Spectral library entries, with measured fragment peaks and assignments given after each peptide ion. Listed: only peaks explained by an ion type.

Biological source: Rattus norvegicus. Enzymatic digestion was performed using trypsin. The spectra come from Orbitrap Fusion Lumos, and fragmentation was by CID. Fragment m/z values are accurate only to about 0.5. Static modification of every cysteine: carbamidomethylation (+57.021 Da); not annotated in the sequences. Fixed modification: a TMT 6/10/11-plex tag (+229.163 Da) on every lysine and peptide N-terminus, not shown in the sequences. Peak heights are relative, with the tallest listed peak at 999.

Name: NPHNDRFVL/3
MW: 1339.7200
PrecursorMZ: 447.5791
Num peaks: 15
289.71 272 b3++
325.17 57 y5++
344.18 170 b1+
346.72 233 b4++
404.02 999 b5++ or b8+++
441.51 530 precursor-H2O+++
499.29 157 y8++
534.30 69 y4+
555.95 185 b7++
578.24 57 b3+
605.51 890 b8++
649.26 118 y5+
650.26 36 y5+ iso1
763.30 537 y6+
764.29 147 y6+ iso1
Estimated probability: 0.99

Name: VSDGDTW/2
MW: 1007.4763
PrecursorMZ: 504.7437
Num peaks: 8
188.08 93 y1-NH3+
205.11 134 y1+
306.14 45 y2+
416.12 21 b2+
495.73 999 precursor-H2O++
703.29 61 b5+
804.35 536 b6+
805.23 33 b6+ iso1
Estimated probability: 0.85

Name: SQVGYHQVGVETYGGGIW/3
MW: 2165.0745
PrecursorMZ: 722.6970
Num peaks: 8
489.24 64 y5+
642.85 144 b10++
707.33 118 b11++
753.35 31 y7+
839.38 232 b13++
882.44 65 y8+
925.00 411 b16++
981.60 999 b17++ or y9+
Estimated probability: 0.99